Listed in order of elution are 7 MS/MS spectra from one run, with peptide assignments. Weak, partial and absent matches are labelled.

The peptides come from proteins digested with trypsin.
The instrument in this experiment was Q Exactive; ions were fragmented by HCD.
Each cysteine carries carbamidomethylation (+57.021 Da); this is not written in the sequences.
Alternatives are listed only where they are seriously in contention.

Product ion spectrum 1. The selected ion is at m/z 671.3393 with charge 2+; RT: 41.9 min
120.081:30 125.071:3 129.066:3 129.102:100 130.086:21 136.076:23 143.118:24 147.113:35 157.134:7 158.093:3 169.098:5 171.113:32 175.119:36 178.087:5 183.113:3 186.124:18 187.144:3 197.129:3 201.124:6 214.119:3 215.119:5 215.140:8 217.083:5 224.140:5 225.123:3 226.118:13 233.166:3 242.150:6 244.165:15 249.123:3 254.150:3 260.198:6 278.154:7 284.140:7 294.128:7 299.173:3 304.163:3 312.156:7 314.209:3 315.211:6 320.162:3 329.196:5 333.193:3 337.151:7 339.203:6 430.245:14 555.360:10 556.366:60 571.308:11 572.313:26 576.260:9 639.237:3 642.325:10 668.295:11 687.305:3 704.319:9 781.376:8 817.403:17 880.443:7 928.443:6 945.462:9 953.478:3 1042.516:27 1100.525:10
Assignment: AVEPQLQE[Methyl]EER 45%; AVEPQLQEE[Methyl]ER 40%; AVEPQLQEEE[Methyl]R 5%
Precursor neutral mass: 1340.664 Da
Peaks accounted for under the best match:
120.081 30 none
125.071 3 none
129.066 3 none
129.102 100 none
130.086 21 none
136.076 23 none
143.118 24 a2
147.113 35 none
157.134 7 none
158.093 3 y1-NH3
169.098 5 none
171.113 32 b2
175.119 36 y1
178.087 5 none
183.113 3 none
186.124 18 none
187.144 3 none
197.129 3 none
201.124 6 none
214.119 3 none
215.119 5 none
215.140 8 none
217.083 5 none
224.140 5 none
225.123 3 none
226.118 13 none
233.166 3 none
242.150 6 none
244.165 15 none
249.123 3 none
254.150 3 none
260.198 6 none
278.154 7 none
284.140 7 none
294.128 7 none
299.173 3 none
304.163 3 y2
312.156 7 none
314.209 3 none
315.211 6 none
320.162 3 none
329.196 5 none
333.193 3 none
337.151 7 none
339.203 6 int PQL
430.245 14 none
555.360 10 none
556.366 60 none
571.308 11 none
572.313 26 none
576.260 9 y4
639.237 3 none
642.325 10 none
668.295 11 none
687.305 3 none
704.319 9 y5
781.376 8 none
817.403 17 y6
880.443 7 none
928.443 6 y7-NH3
945.462 9 y7
953.478 3 none
1042.516 27 y8
1100.525 10 none

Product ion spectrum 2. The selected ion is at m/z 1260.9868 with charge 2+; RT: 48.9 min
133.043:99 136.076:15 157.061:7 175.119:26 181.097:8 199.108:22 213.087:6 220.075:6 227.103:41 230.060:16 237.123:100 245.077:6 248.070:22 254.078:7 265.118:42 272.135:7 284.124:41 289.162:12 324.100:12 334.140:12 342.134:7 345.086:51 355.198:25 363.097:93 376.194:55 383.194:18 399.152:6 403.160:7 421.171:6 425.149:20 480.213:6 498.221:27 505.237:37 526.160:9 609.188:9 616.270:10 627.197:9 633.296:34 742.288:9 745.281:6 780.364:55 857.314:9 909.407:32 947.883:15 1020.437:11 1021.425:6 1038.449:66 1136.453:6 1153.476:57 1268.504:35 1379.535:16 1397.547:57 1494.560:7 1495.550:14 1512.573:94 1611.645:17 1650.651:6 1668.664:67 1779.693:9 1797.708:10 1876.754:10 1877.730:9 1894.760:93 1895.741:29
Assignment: no reliable match
Precursor neutral mass: 2519.959 Da

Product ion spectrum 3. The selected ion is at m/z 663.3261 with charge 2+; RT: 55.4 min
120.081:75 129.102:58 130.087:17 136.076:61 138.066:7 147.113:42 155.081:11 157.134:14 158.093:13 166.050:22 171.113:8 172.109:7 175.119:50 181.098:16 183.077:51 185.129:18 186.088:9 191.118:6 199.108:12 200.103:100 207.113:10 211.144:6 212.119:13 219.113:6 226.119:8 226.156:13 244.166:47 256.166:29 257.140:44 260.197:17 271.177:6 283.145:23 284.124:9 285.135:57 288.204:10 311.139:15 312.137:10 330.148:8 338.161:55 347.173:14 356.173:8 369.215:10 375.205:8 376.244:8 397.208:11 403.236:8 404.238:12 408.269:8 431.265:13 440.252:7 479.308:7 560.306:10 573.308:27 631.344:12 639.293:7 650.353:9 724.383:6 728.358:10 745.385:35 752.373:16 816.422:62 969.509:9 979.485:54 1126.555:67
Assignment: AQFYANAEE[Methyl]LR 85%; AQFYANAE[Methyl]ELR 5%
Explained intensity: 50%; Precursor neutral mass: 1324.638 Da
Peaks accounted for under the best match:
120.081 75 Imm-F
129.102 58 none
130.087 17 none
136.076 61 Imm-Y
138.066 7 none
147.113 42 none
155.081 11 none
157.134 14 none
158.093 13 y1-NH3
166.050 22 none
171.113 8 none
172.109 7 a2
175.119 50 y1
181.098 16 none
183.077 51 b2-NH3
185.129 18 none
186.088 9 int AN
191.118 6 none
199.108 12 none
200.103 100 b2
207.113 10 none
211.144 6 none
212.119 13 none
219.113 6 none
226.119 8 none
226.156 13 none
244.166 47 none
256.166 29 none
257.140 44 none
260.197 17 none
271.177 6 y2-NH3
283.145 23 int FY-CO
284.124 9 none
285.135 57 none
288.204 10 y2
311.139 15 int FY
312.137 10 none
330.148 8 b3-NH3
338.161 55 none
347.173 14 b3
356.173 8 none
369.215 10 none
375.205 8 none
376.244 8 none
397.208 11 none
403.236 8 none
404.238 12 none
408.269 8 none
431.265 13 y3
440.252 7 none
479.308 7 none
560.306 10 y4
573.308 27 none
631.344 12 y5
639.293 7 none
650.353 9 none
724.383 6 none
728.358 10 y6-NH3
745.385 35 y6
752.373 16 none
816.422 62 y7
969.509 9 none
979.485 54 y8
1126.555 67 y9

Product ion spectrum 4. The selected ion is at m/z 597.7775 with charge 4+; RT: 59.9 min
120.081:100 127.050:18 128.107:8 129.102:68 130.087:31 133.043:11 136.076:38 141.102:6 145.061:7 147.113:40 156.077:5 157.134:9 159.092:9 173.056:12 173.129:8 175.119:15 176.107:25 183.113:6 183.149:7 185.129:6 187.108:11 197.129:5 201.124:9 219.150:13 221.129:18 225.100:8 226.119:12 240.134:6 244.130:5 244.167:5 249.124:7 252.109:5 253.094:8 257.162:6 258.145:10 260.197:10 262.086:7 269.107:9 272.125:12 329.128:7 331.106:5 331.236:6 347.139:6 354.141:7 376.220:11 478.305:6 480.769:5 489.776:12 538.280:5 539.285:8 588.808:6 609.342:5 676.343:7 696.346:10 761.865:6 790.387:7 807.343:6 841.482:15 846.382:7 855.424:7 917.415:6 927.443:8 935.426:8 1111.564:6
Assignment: GDVFTCSVMHE[Methyl]ALHNHYTQK 85%; none of these 15%
Explained intensity: 64%; Precursor neutral mass: 2387.081 Da
Peaks accounted for:
120.081 100 Imm-F
127.050 18 none
128.107 8 none
129.102 68 y1-H2O
130.087 31 y1-NH3
133.043 11 Imm-C(cam)
136.076 38 Imm-Y
141.102 6 none
145.061 7 a2
147.113 40 y1
156.077 5 none
157.134 9 int AL-CO
159.092 9 none
173.056 12 b2
173.129 8 none
175.119 15 none
176.107 25 none
183.113 6 none
183.149 7 none
185.129 6 int AL
187.108 11 int SV
197.129 5 none
201.124 9 none
219.150 13 none
221.129 18 int FT-CO
225.100 8 none
226.119 12 y5+++
240.134 6 none
244.130 5 a3
244.167 5 none
249.124 7 int FT
252.109 5 int HN
253.094 8 none
257.162 6 y2-H2O
258.145 10 y2-NH3
260.197 10 none
262.086 7 int TC
269.107 9 int MH
272.125 12 b3
329.128 7 int CSV-H2O
331.106 5 none
331.236 6 none
347.139 6 int CSV
354.141 7 none
376.220 11 y3
478.305 6 none
480.769 5 none
489.776 12 none
538.280 5 none
539.285 8 y4
588.808 6 none
609.342 5 none
676.343 7 y5
696.346 10 y11++
761.865 6 y12++
790.387 7 y6
807.343 6 none
841.482 15 none
846.382 7 none
855.424 7 none
917.415 6 none
927.443 8 y7
935.426 8 none
1111.564 6 y9

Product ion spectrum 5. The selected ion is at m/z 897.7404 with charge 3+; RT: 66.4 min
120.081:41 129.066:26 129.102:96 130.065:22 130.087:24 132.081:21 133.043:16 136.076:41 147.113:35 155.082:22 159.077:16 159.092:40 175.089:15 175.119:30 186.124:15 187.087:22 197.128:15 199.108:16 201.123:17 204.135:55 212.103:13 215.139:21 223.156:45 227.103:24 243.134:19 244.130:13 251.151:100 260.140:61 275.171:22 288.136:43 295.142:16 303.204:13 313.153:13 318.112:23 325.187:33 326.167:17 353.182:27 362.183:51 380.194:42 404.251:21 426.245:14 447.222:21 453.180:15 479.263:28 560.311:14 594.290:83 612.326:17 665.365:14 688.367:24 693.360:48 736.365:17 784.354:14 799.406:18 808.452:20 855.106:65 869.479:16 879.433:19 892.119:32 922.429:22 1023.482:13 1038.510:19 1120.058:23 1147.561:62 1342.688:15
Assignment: TWQDCNYKDALEAATGECTATVGK as its M+2 isotope 90%
Explained intensity: 32%; Precursor neutral mass: 2690.199 Da (M+2 peak)
Peaks accounted for:
120.081 41 none
129.066 26 none
129.102 96 y1-H2O
130.065 22 none
130.087 24 y1-NH3
132.081 21 none
133.043 16 Imm-C(cam)
136.076 41 Imm-Y
147.113 35 y1
155.082 22 none
159.077 16 none
159.092 40 Imm-W
175.089 15 none
175.119 30 none
186.124 15 y2-H2O
187.087 22 none
197.128 15 none
199.108 16 none
201.123 17 none
204.135 55 y2
212.103 13 none
215.139 21 none
223.156 45 none
227.103 24 none
243.134 19 none
244.130 13 int AAT
251.151 100 none
260.140 61 a2
275.171 22 none
288.136 43 b2
295.142 16 none
303.204 13 y3
313.153 13 none
318.112 23 none
325.187 33 none
326.167 17 none
353.182 27 none
362.183 51 none
380.194 42 none
404.251 21 y4
426.245 14 none
447.222 21 none
453.180 15 none
479.263 28 none
560.311 14 none
594.290 83 none
612.326 17 none
665.365 14 none
688.367 24 none
693.360 48 none
736.365 17 y7
784.354 14 none
799.406 18 none
808.452 20 none
855.106 65 none
869.479 16 none
879.433 19 none
892.119 32 none
922.429 22 y9
1023.482 13 y10
1038.510 19 none
1120.058 23 none
1147.561 62 y12-H2O
1342.688 15 none

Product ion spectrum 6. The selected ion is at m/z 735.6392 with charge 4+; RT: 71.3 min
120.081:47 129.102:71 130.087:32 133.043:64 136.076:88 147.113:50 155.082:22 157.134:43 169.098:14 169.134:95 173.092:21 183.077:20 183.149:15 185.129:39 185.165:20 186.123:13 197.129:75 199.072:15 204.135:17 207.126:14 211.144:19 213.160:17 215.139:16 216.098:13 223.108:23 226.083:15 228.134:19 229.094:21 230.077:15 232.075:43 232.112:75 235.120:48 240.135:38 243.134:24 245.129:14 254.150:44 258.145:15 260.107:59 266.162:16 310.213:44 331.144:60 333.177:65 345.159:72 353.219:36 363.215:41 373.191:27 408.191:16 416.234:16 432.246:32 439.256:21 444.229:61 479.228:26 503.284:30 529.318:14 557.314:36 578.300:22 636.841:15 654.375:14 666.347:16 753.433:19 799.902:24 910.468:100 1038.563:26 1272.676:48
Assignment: IACVLPVLENNVQSQPHKPFYAVGEK as its M+2 isotope 90%
Explained intensity: 59%; Precursor neutral mass: 2938.528 Da (M+2 peak)
Peaks accounted for:
120.081 47 Imm-F
129.102 71 y1-H2O
130.087 32 y1-NH3
133.043 64 Imm-C(cam)
136.076 88 Imm-Y
147.113 50 y1
155.082 22 none
157.134 43 a2
169.098 14 none
169.134 95 none
173.092 21 none
183.077 20 none
183.149 15 none
185.129 39 b2
185.165 20 none
186.123 13 none
197.129 75 none
199.072 15 none
204.135 17 none
207.126 14 none
211.144 19 none
213.160 17 none
215.139 16 none
216.098 13 none
223.108 23 none
226.083 15 none
228.134 19 int AVG
229.094 21 none
230.077 15 none
232.075 43 none
232.112 75 none
235.120 48 none
240.135 38 none
243.134 24 none
245.129 14 none
254.150 44 none
258.145 15 y2-H2O
260.107 59 none
266.162 16 none
310.213 44 int VLP
331.144 60 int ACV
333.177 65 y3
345.159 72 b3
353.219 36 none
363.215 41 int PHK
373.191 27 int CVL
408.191 16 int PFY
416.234 16 a4
432.246 32 y4
439.256 21 int PVLE
444.229 61 b4
479.228 26 int PFYA
503.284 30 y5
529.318 14 a5
557.314 36 b5
578.300 22 int PFYAV
636.841 15 y11++
654.375 14 none
666.347 16 y6
753.433 19 b7
799.902 24 y14-NH3++
910.468 100 y8
1038.563 26 y9
1272.676 48 y11

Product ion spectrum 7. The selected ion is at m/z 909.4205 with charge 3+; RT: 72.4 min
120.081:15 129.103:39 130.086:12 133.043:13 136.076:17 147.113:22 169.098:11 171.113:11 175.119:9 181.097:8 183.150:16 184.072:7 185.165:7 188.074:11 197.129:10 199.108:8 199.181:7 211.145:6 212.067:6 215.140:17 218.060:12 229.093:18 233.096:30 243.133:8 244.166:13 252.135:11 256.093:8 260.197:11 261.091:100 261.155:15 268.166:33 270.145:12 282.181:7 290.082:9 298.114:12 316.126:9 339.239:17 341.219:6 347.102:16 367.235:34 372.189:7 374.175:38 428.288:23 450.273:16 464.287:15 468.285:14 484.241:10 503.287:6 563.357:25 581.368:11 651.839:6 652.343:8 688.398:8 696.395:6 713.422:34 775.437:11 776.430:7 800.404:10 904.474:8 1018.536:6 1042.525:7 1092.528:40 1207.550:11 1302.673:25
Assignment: MELLGCEVN[Deamidated]GCSAPLGMESGKIENK as its M+2 isotope 90%
Explained intensity: 45%; Precursor neutral mass: 2725.240 Da (M+2 peak)
Peaks accounted for:
120.081 15 none
129.103 39 y1-H2O
130.086 12 y1-NH3
133.043 13 Imm-C(cam)
136.076 17 none
147.113 22 y1
169.098 11 none
171.113 11 none
175.119 9 none
181.097 8 none
183.150 16 none
184.072 7 none
185.165 7 none
188.074 11 none
197.129 10 none
199.108 8 none
199.181 7 none
211.145 6 none
212.067 6 none
215.140 17 none
218.060 12 none
229.093 18 none
233.096 30 a2
243.133 8 none
244.166 13 none
252.135 11 none
256.093 8 none
260.197 11 none
261.091 100 b2
261.155 15 y2
268.166 33 int PLG
270.145 12 none
282.181 7 int APL
290.082 9 none
298.114 12 none
316.126 9 none
339.239 17 none
341.219 6 none
347.102 16 int GCE
367.235 34 none
372.189 7 y3-H2O
374.175 38 b3
428.288 23 none
450.273 16 none
464.287 15 none
468.285 14 none
484.241 10 none
503.287 6 y4
563.357 25 none
581.368 11 none
651.839 6 y12++
652.343 8 y12++ isotope
688.398 8 y6
696.395 6 none
713.422 34 none
775.437 11 y7
776.430 7 none
800.404 10 none
904.474 8 y8
1018.536 6 none
1042.525 7 none
1092.528 40 y10
1207.550 11 none
1302.673 25 y12